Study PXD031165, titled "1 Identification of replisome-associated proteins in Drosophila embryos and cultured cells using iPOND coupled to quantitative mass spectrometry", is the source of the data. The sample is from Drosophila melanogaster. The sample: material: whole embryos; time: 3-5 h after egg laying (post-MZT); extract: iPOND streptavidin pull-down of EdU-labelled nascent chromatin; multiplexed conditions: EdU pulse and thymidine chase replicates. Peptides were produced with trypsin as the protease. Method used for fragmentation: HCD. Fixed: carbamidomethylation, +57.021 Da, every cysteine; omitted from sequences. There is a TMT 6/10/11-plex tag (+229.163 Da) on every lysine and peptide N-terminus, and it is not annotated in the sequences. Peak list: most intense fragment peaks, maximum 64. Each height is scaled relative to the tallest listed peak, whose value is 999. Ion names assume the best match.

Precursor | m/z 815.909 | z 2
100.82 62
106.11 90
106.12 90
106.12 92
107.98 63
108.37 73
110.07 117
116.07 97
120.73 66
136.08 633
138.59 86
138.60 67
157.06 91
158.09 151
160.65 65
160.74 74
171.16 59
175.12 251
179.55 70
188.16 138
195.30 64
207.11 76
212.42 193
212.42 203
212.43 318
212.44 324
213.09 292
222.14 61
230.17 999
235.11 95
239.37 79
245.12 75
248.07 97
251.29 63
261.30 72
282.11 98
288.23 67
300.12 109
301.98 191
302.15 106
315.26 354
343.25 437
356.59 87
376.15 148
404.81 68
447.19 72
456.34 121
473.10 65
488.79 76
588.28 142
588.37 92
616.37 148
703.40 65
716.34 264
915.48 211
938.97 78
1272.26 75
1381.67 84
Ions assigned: 230.17 (tag ion), 136.08 (imm(Y)), 343.25 (b1), 315.26 (a1), 716.34 (y6), 175.12 (y1), 915.48 (b6), 158.09 (y1-17), 616.37 (b3), 376.15 (int(PDY)), 456.34 (b2), 300.12 (int(SPD)), 302.15 (y3-17), 282.11 (int(SPD-18)), 588.37 (a3), 245.12 (y2-17), 447.19 (int(PDYA)), 703.40 (b4)
Assignment: LICSPDYAYGSR
Confidence in the match: 99%
Mods: only the fixed ones
Molecular formula: C69[13C]4H112N17[15N]O22S
Monoisotopic mass: 1629.8024 Da
Explained intensity: 50%
Cleavages seen: 6 of 11
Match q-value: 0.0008
Protein: Peptidyl-prolyl cis-trans isomerase Fkbp12 (Fkbp12, P48375)
Species: Drosophila melanogaster
Neutral mass: 1629.803 Da